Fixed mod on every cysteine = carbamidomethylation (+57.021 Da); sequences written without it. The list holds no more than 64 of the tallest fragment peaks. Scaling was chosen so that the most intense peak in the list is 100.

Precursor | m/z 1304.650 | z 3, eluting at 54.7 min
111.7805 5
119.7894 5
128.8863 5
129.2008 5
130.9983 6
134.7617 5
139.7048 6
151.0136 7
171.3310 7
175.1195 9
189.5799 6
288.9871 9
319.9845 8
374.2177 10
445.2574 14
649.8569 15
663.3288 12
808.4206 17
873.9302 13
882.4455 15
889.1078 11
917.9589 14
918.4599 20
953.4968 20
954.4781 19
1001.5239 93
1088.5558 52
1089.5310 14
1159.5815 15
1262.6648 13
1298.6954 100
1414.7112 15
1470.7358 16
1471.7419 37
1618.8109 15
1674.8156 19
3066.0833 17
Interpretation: QTIAHQQQQLTNLQMAAVTMGFGDPLSPLQSMAAQR selected as M+1 [75%]
Neutral mass: 3910.928 Da (M+1 peak)
Peaks accounted for: 175.12 y1, 374.22 y3, 445.26 y4, 663.33 y6, 1001.52 y9, 1088.56 y10, 1298.70 y12, 649.86 y12(2+), 1470.74 y14, 1674.82 y16, 882.45 b15(2+), 917.96 b16(2+), 953.50 b17(2+), 918.46 b8-NH3, 1159.58 b10-NH3, 808.42 b14-NH3(2+), 873.93 b15-NH3(2+), 1471.74 y14 iso1

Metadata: This sample is of Homo sapiens origin. For digestion, trypsin was used. The experiment used HCD for fragmentation.